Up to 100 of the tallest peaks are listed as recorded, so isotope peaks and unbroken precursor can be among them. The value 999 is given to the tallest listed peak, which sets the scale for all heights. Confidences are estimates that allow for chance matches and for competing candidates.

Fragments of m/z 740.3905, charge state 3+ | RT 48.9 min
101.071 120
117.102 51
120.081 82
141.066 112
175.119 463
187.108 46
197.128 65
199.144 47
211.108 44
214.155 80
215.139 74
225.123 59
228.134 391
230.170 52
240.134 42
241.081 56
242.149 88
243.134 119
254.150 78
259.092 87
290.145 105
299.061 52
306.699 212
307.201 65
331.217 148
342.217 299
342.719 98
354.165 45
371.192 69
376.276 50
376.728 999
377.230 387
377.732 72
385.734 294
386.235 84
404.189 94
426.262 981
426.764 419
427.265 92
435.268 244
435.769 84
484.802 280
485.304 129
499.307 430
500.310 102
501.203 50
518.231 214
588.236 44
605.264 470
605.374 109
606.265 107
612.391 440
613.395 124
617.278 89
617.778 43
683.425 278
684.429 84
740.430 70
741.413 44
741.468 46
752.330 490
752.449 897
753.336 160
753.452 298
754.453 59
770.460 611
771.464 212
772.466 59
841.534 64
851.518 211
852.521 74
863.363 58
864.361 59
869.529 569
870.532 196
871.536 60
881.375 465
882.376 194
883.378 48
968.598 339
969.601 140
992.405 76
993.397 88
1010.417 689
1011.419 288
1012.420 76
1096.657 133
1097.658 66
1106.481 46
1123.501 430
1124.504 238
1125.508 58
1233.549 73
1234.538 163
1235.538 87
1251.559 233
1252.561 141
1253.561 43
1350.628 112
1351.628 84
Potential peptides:
- (tmt)-TPAIASVVQLEEFSNNDR (prob. 99%)
PTMs: a TMT 6/10/11-plex tag on the N-terminus
Calculated mass: 2218.1433 Da
Precursor error: +2.9 ppm
Intensity explained: 70%
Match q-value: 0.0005
Observed mass: 2218.150 Da
Stretches of unproven order: P2-A3
Assignments:
101.071,immonium Q
120.081,immonium F
175.119,y(1)
187.108,internal SV
199.144,internal VV
214.155,internal QL-CO
215.139,internal LE-CO
225.123,internal LE-H2O
228.134,internal VQ
230.170,intact tag
241.081,internal EE-H2O
242.149,internal QL
243.134,internal LE
259.092,internal EE
290.145,y(2)
331.217,b(1)
371.192,internal QLE
404.189,y(3)
499.307,b(3)
500.310,b(3) isotope
501.203,y(4)-NH3
518.231,y(4)
588.236,y(5)-NH3
605.264,y(5)
606.265,y(5) isotope
612.391,b(4)
613.395,b(4) isotope
617.278,y(10)-H2O 2+
617.778,y(10)-H2O 2+ isotope
683.425,b(5)
684.429,b(5) isotope
752.330,y(6)
752.449,b(6)-H2O
753.336,y(6) isotope
753.452,b(6)-H2O isotope
754.453,b(6)-H2O 2nd isotope
770.460,b(6)
771.464,b(6) isotope
772.466,b(6) 2nd isotope
841.534,a(7)
851.518,b(7)-H2O
852.521,b(7)-H2O isotope
863.363,y(7)-H2O
864.361,y(7)-H2O isotope
869.529,b(7)
870.532,b(7) isotope
871.536,b(7) 2nd isotope
881.375,y(7)
882.376,y(7) isotope
883.378,y(7) 2nd isotope
968.598,b(8)
969.601,b(8) isotope
992.405,y(8)-H2O
993.397,y(8)-NH3
1010.417,y(8)
1011.419,y(8) isotope
1012.420,y(8) 2nd isotope
1096.657,b(9)
1097.658,b(9) isotope
1106.481,y(9)-NH3
1123.501,y(9)
1124.504,y(9) isotope
1125.508,y(9) 2nd isotope
1233.549,y(10)-H2O
1234.538,y(10)-NH3
1235.538,y(10)-NH3 isotope
1251.559,y(10)
1252.561,y(10) isotope
1253.561,y(10) 2nd isotope
1350.628,y(11)
1351.628,y(11) isotope

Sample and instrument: In terms of species, the sample is from Oceanidesulfovibrio marinus. The sample: run type: fraction series; strain: CS1; material: cells. Proteolysis was carried out with trypsin. Setup: Q Exactive Plus, HCD.